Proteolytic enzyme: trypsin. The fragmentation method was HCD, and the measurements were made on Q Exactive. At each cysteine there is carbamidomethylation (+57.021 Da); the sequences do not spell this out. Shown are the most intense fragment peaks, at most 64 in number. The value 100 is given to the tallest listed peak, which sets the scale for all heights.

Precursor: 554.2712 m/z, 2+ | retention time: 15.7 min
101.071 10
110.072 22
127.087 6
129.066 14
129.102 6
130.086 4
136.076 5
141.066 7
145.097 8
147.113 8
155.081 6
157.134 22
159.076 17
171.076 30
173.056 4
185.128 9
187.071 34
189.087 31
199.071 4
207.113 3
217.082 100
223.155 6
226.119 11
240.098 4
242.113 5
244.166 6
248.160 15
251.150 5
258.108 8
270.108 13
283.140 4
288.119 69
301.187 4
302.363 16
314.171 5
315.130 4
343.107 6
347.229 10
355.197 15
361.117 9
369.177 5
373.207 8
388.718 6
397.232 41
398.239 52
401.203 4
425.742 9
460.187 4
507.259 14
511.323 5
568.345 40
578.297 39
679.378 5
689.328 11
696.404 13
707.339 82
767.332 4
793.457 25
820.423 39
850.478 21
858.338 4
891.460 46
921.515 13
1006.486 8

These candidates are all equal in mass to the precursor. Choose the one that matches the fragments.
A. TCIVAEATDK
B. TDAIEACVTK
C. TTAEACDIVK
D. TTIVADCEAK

The answer is B, TDAIEACVTK. Tally of matched b and y ions: 2 for A, 12 for B, 2 for C and 2 for D.

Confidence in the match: 99%
Ion assignments: 147.113 (y1) | 248.160 (y2) | 347.229 (y3) | 507.259 (y4) | 578.297 (y5) | 707.339 (y6) | 820.423 (y7) | 891.460 (y8) | 1006.486 (y9) | 217.082 (b2) | 288.119 (b3) | 401.203 (b4) | 129.102 (y1-H2O) | 130.086 (y1-NH3) | 689.328 (y6-H2O) | 199.071 (b2-H2O) | 270.108 (b3-H2O) | 189.087 (a2) | 373.207 (a4) | 157.134 (internal-AI-CO) | 159.076 (internal-DA-CO) | 185.128 (internal-AI) | 187.071 (internal-DA) | 314.171 (internal-AIE) | 343.107 (internal-EAC-H2O) | 361.117 (internal-EAC) | 460.187 (internal-EACV)